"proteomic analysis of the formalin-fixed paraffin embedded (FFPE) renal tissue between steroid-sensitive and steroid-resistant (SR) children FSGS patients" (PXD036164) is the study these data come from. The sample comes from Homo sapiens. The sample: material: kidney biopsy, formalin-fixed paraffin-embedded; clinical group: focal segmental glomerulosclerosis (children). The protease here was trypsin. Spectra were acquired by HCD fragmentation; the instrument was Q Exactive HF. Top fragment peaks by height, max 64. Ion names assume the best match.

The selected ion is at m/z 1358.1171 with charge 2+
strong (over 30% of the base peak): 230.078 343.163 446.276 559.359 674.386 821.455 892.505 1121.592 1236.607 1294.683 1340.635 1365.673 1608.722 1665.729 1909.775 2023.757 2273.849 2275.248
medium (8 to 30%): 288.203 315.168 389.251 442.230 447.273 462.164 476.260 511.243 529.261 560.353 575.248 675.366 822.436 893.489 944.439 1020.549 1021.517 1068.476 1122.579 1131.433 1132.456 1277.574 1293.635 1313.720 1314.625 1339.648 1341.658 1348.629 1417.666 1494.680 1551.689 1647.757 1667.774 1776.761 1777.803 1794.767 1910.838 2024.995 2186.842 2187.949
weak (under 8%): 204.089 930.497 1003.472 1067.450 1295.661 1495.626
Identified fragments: 288.20 y2 | 389.25 y3 | 446.28 y4 | 559.36 y5 | 674.39 y6 | 821.46 y7 | 892.51 y8 | 1020.55 y9 | 1121.59 y10 | 1236.61 y11 | 1365.67 y12 | 1494.68 y13 | 1608.72 y15 | 230.08 b2 | 343.16 b3 | 442.23 b4 | 529.26 b5 | 1348.63 y12-17 | 1647.76 y16-18 | 1777.80 y17-17 | 511.24 b5-18 | 315.17 a3
Candidate peptides:
* DNIVSYNDEGGGEEDTQAFDIGTLR: almost certain, 99%
Matched intensity: 51%
Cleavages seen: 17 of 24
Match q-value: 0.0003
Residues the ladder does not order: D1-N2, Y6-G10, L24-R25